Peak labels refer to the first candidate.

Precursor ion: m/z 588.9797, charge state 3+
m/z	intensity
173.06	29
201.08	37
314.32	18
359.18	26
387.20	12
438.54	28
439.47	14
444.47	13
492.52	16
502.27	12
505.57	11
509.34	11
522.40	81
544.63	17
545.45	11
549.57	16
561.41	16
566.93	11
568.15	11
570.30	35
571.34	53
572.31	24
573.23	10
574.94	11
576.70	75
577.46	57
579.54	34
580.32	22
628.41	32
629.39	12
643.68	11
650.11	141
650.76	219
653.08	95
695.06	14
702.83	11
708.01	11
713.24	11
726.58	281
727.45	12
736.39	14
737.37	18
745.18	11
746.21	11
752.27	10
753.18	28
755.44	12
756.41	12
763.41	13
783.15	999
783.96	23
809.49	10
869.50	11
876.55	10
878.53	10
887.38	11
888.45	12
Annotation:
mz,ion
628.41,y5
653.08,y11^2
726.58,y12^2
783.15,y13^2
522.40,y13^3
201.08,b2
579.54,y10-H2O^2
173.06,a2
629.39,y5 13C
Suggested sequence: TVLFESANFKPENIR
Confidence: 0.99
Modifications: none; Precursor error: -1.9 ppm; Intensity explained: 58%; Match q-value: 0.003; Protein match: Phenylalanine--tRNA ligase beta subunit (pheT, Q189P6); Taxon: Clostridioides difficile; Order taken from the database: T1-V2, E5-K10, P11-R15

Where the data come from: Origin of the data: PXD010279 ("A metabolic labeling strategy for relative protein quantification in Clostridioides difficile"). Derived from Clostridioides difficile 630. Sample conditions: strain: 630Δerm; material: cells; extract: cytosolic protein fraction; medium: brain heart infusion (BHI) complex medium; time: late exponential phase; internal standard: 15N-labelled cells grown on 15N-CDCM. The enzyme used for digestion was trypsin. For these measurements the instrument was LTQ Orbitrap Velos and fragmentation was done by CID. Fragment m/z values are accurate only to about 0.5.